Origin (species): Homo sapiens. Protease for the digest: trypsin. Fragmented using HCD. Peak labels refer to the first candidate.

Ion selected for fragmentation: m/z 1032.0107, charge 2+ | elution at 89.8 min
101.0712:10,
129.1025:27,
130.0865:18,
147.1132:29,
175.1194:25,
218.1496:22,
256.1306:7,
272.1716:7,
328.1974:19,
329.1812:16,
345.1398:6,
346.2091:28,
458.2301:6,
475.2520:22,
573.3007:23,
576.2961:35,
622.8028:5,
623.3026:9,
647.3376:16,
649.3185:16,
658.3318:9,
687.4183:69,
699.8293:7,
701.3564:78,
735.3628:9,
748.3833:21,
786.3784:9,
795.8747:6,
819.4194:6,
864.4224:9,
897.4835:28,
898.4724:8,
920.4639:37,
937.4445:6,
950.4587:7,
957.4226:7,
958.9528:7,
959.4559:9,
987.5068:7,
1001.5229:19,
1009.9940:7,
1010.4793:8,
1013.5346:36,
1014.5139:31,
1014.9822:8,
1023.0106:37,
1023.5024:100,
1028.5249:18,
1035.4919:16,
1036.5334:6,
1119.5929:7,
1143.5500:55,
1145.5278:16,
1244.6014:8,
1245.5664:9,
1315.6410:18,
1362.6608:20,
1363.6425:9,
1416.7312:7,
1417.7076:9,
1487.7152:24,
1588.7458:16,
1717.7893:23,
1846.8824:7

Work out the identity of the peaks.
{"y1 +K": 147.11, "y2 +A": 218.15, "y3 +Q": 346.21, "y4 +E": 475.25, "y5 +T": 576.30, "y6 +A": 647.34, "y7 +T": 748.38, "y8 +A": 819.42, "y9 +T": 920.46, "y10 +D": 1035.49, "y13 +PVM": 1362.66, "b5": 573.30, "b6 +Q": 701.36, "b8 +PV": 897.48, "b9 +M": 1028.52, "b10 +D": 1143.55, "b11 +T": 1244.60, "b11++": 622.80, "b12 +A": 1315.64, "b12++": 658.33, "b14 +TA": 1487.72, "b15 +T": 1588.75, "b16 +E": 1717.79, "b18++ +QA": 958.95, "y1-H2O": 129.10, "y1-NH3": 130.09, "y3-H2O": 328.20, "y3-NH3": 329.18, "y4-NH3": 458.23, "b12-H2O++": 649.32, "b13-H2O++": 699.83, "b14-H2O++": 735.36, "b15-NH3++": 786.38, "b18-NH3++": 950.46, "prec-H2O++": 1023.01, "prec-NH3++": 1023.50, "SEQ internal": 345.14, "Q immonium": 101.07, "b18++ isotope": 959.46}

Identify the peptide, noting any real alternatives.
RSLSEQPVMDTATATEQAK
How sure: almost certain
Other candidates: none

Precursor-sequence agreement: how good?
Expected m/z 1032.0073; deviation +3.3 ppm.

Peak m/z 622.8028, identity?
The peak at m/z 622.8028 is the ion b11++, which here means the first 11 residues (RSLSEQPVMDT), charge 2+.